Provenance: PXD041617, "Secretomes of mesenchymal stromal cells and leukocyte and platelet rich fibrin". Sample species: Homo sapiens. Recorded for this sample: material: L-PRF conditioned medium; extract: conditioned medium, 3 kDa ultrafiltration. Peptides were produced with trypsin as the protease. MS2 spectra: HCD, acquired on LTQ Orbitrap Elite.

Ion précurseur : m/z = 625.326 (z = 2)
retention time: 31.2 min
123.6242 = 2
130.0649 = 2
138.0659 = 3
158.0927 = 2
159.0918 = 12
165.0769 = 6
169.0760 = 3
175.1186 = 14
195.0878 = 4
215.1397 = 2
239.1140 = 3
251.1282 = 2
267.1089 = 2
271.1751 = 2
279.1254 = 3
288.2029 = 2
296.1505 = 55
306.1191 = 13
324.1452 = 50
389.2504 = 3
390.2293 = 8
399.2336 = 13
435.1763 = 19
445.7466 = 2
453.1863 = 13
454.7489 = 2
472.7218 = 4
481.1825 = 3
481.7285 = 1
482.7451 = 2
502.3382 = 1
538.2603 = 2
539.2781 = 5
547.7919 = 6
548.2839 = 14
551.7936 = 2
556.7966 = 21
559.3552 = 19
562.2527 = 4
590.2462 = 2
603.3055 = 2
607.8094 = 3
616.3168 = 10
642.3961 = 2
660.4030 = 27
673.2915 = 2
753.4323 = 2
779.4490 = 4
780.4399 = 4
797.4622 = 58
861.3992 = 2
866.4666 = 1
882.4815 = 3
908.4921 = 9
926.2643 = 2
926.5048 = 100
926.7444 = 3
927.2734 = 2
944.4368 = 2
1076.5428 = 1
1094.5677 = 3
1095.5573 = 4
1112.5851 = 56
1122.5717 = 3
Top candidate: HWEHTGLTLR, 99%
PTMs: none
Calculated monoisotopic mass: 1248.6364 Da
Intensity explained: 88%
Bond coverage: 9 of 9
Source protein: Apolipoprotein B-100 (APOB, P04114)
Residues: 4089-4098
Neutral mass: 1248.637 Da
Termini: one end was not made by the enzyme
Order not fixed by the main ion series: none
Interpreted peaks: y1-17 at 158.0927 | imm(W) at 159.0918 | y1 at 175.1186 | int(LT) at 215.1397 | int(HT) at 239.1140 | int(EH) at 267.1089 | y2-17 at 271.1751 | y2 at 288.2029 | a2 at 296.1505 | b2 at 324.1452 | y3 at 389.2504 | y7-18^2+ at 390.2293 | y7^2+ at 399.2336 | b3-18 at 435.1763 | b3 at 453.1863 | y8-18^2+ at 454.7489 | b8-18^2+ at 472.7218 | b8^2+ at 481.7285 | y4 at 502.3382 | y9-18^2+ at 547.7919 | y9-17^2+ at 548.2839 | y9^2+ at 556.7966 | y5 at 559.3552 | a4 at 562.2527 | b4 at 590.2462 | p-18^2+ at 616.3168 | y6-18 at 642.3961 | y6 at 660.4030 | y7-18 at 779.4490 | y7-17 at 780.4399 | y7 at 797.4622 | b7 at 861.3992 | y8-18 at 908.4921 | y8 at 926.5048 | b8-18 at 944.4368 | y9-18 at 1094.5677 | y9-17 at 1095.5573 | y9 at 1112.5851